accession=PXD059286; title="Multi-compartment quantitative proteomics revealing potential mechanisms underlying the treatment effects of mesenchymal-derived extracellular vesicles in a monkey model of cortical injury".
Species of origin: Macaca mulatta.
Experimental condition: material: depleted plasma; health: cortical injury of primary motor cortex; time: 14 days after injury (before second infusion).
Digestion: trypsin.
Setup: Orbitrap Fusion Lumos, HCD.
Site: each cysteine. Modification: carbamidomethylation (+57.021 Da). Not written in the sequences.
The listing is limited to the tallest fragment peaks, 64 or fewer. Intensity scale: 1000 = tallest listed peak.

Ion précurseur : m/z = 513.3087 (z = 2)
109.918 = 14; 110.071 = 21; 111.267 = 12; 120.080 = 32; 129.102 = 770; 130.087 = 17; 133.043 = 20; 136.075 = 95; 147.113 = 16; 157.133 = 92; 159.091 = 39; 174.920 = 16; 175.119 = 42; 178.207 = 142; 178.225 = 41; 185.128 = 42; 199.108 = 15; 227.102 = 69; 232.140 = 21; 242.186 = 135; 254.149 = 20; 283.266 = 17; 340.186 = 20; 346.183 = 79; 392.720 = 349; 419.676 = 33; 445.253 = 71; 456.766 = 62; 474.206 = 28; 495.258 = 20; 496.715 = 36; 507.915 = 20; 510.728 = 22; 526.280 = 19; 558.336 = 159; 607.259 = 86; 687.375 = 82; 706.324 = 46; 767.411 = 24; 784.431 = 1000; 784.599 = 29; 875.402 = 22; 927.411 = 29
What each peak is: 175.12 y1; 232.14 y2; 346.18 y3; 445.25 y4; 558.34 y5; 687.38 y6; 784.43 y7; 392.72 y7(2+); 456.77 y8(2+); 242.19 b2; 767.41 y7-NH3; 199.11 internal PE-CO; 227.10 internal PE; 340.19 internal PEL
Best hit: LKPELVNGR
Est. probability: 0.50
Other possibilities: LKPEIVNGR [0.50]
Precursor neutral mass: 1024.603 Da